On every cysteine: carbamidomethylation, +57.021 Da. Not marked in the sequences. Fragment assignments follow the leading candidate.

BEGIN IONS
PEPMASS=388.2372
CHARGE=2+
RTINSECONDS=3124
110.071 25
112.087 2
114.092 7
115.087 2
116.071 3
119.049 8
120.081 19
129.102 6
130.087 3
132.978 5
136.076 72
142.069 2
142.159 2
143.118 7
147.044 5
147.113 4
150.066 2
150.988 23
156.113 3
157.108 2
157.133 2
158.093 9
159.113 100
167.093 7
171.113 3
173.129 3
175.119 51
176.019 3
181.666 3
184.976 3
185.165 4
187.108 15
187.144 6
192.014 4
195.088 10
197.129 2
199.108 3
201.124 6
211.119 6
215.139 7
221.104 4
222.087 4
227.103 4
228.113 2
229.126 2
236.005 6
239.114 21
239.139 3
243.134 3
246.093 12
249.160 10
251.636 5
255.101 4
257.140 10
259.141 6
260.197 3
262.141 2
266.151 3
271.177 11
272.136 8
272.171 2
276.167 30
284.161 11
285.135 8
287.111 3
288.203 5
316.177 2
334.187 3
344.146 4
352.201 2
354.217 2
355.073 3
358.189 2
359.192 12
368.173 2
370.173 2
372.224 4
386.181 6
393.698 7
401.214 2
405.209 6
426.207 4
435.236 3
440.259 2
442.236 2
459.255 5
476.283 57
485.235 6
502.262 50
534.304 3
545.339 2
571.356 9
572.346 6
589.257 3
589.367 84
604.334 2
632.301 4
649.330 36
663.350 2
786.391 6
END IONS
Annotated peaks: 175.119 (y(1)), 288.203 (y(2)), 476.283 (y(4)), 589.367 (y(5)), 187.108 (b(2)), 157.108 (y(1)-H2O), 158.093 (y(1)-NH3), 271.177 (y(2)-NH3), 372.224 (y(3)-NH3), 459.255 (y(4)-NH3), 571.356 (y(5)-H2O), 572.346 (y(5)-NH3), 159.113 (a(2)), 112.087 (immonium R-NH3)
Top hit: SVISTLR (prob. 80%)
Measured neutral mass: 774.460 Da
Likely also present: YITHFPETR/3 at m/z 388.53, with 276.167 (y(2)), 405.209 (y(3)), 502.262 (y(4)), 649.330 (y(5)), 786.391 (y(6))

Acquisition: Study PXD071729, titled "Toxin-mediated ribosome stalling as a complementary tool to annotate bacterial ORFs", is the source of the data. Species: Mycobacterium tuberculosis H37Rv. Peptides were produced with trypsin as the protease. Instrument = Orbitrap Eclipse.